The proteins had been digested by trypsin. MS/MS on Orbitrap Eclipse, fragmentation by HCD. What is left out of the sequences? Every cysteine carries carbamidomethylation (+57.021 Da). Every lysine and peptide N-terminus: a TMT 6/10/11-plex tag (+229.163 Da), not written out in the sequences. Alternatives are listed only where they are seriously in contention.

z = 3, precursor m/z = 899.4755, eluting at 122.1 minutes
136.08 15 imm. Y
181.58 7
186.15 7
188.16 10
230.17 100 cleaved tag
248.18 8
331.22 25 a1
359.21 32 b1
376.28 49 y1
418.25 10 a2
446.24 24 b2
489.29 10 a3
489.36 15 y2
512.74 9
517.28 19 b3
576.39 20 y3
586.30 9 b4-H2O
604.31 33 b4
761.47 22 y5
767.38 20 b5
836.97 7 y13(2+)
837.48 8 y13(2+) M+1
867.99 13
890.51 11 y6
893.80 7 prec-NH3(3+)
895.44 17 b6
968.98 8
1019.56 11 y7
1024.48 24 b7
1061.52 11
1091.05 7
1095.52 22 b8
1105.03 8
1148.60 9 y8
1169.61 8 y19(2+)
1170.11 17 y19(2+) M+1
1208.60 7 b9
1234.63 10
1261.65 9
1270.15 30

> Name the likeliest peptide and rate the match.
1. ESASYQEALARLEEEGQSLK	0.99

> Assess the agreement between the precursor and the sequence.
-0.9 ppm, based on a calculated m/z of 899.4763.

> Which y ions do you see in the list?
y1, y2, y3, y5, y6, y7, y8, y13 and y19.

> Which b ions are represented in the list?
b1, b2, b3, b4, b5, b6, b7, b8 and b9.

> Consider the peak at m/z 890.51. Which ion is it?
m/z 890.51 corresponds to y6, i.e. the last 6 residues (EGQSLK), charge 1+.